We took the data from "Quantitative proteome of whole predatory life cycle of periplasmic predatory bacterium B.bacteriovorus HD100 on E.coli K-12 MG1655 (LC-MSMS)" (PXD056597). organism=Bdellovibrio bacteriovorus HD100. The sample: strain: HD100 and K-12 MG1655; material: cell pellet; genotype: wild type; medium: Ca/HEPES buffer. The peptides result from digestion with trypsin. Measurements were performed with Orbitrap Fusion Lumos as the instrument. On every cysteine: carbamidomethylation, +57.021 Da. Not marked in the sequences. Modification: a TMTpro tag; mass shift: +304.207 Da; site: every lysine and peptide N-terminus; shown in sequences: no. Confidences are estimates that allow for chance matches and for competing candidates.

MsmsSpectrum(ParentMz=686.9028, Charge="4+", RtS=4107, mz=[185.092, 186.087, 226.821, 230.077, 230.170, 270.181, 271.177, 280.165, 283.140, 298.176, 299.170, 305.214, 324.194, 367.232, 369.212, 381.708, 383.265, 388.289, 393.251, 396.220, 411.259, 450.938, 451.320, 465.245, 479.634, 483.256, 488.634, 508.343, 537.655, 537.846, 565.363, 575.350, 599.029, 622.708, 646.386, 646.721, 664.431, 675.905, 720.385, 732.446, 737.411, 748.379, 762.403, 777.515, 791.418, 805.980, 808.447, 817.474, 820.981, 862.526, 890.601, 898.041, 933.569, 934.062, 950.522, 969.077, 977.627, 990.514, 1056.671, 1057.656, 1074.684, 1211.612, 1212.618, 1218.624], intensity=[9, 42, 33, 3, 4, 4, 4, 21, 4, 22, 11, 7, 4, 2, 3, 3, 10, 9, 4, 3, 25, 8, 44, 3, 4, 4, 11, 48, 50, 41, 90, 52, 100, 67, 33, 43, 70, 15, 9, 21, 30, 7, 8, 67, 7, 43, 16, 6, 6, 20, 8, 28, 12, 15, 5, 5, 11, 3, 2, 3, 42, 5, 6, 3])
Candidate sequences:
- RADDKGVIFIAAAANDGK (near certain)
Theoretical neutral mass: 2743.5802 Da
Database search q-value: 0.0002
Protein: Protease (Bd2692, Q6MJS6)
Position in protein: 251-268
Protein's organism: Bdellovibrio bacteriovorus
Observed mass: 2743.582 Da
Residues the ladder does not order: R1-D3, K5-V7, N15-D16
Ions assigned: internal AN at 186.09, internal ND at 230.08, internal GVI at 270.18, whole tag at 305.21, b3++ at 324.19, y4++ at 369.21, b4++ at 381.71, b7+++ at 450.94, y1 at 451.32, b8+++ at 488.63, y2 at 508.34, b9+++ at 537.66, b10+++ at 575.35, b11+++ at 599.03, b12+++ at 622.71, b13+++ at 646.39, b13+++ M+1 at 646.72, b7++ at 675.91, y4-NH3 at 720.39, b8++ at 732.45, y4 at 737.41, b4 at 762.40, y5-NH3 at 791.42, b9++ at 805.98, y5 at 808.45, b10++ at 862.53, b11++ at 898.04, y7 at 950.52, b13++ at 969.08